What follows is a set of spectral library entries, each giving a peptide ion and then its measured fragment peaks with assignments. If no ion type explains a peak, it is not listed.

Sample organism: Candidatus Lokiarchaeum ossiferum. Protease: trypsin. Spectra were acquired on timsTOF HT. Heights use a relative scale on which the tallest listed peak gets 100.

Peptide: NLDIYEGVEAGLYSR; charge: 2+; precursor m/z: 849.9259
200.142 31 a2
343.158 60 b3
425.214 32 y3
456.247 72 b4
602.273 21 b5-NH3
613.299 28 y11-H2O++
731.321 20 b6-NH3
792.905 27 y14++
795.397 100 y7
894.468 90 y8
951.485 84 y9
1080.548 26 y10
1243.604 53 y11
Certainty: confident, 99%